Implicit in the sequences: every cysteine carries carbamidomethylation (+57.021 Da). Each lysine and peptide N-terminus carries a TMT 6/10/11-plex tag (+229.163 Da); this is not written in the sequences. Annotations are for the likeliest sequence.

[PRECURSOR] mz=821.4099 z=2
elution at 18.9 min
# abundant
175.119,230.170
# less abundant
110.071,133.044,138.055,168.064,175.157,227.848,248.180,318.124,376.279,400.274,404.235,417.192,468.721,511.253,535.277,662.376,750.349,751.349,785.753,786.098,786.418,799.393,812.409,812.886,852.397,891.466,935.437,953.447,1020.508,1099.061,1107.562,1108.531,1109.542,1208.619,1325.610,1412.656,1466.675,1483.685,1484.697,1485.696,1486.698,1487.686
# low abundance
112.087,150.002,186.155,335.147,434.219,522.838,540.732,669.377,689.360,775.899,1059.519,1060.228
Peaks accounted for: 112.09 immonium R-NH3 | 133.04 immonium C(cam) | 175.12 y1 | 230.17 tag ion | 318.12 y2-NH3 | 335.15 y2 | 404.24 b2 | 417.19 y3-NH3 | 434.22 y3 | 535.28 b3 | 751.35 b5 | 812.41 prec-H2O^2 | 812.89 prec-NH3^2 | 852.40 b6 | 891.47 y8 | 935.44 b7-H2O | 953.45 b7 | 1020.51 y9 | 1107.56 y10 | 1109.54 b9 | 1208.62 b10 | 1325.61 y12
Possible identities:
* SSMSETTVGVVCR	high
Formula: C63[13C]4H117N18[15N]O24S2 | Theoretical neutral mass: 1640.8065 Da | Bond coverage: 11 of 12 | Protein's organism: Homo sapiens | Neutral mass: 1640.805 Da | Order not fixed by the main ion series: V8-G9

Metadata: Biological source: Homo sapiens. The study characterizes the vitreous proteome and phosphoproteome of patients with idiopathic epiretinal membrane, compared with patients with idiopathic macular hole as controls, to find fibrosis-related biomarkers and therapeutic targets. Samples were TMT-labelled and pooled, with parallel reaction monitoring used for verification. enzyme=trypsin. The mass spectrometer used was Orbitrap Exploris 480, with HCD as the fragmentation method.